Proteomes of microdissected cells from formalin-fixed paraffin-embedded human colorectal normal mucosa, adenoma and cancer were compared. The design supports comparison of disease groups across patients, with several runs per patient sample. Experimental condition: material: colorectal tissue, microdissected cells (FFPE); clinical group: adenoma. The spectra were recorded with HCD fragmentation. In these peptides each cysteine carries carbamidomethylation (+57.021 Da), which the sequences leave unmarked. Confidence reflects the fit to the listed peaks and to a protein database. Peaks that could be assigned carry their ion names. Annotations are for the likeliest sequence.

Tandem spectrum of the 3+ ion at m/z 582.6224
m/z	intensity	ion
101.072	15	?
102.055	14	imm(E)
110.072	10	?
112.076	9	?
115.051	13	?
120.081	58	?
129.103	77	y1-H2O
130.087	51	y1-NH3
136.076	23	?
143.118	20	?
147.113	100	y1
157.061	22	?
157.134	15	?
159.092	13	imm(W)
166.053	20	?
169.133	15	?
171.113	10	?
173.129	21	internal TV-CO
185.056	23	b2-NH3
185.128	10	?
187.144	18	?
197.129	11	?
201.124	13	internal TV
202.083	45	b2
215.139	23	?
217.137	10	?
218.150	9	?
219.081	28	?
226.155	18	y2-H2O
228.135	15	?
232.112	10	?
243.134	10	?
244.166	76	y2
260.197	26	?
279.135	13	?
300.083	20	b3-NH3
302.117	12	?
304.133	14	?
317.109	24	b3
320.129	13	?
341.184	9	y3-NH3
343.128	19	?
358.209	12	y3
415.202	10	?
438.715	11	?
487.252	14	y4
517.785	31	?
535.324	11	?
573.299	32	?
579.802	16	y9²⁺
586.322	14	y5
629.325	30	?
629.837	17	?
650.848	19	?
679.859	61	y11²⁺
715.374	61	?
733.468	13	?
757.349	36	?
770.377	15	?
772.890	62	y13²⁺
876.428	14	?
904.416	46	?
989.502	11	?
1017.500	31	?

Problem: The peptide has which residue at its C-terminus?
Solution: Lysine, K.

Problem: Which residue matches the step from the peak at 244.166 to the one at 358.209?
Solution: Measured gap 114.043 versus residue mass 114.043: a match to asparagine (N).

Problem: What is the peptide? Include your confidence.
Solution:
#1 SNDATVRTWEVENPK [almost certain]

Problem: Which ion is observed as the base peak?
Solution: Peak at m/z 147.113, assigned y1: the last residue (K), charge 1+.

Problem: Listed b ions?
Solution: b2 and b3.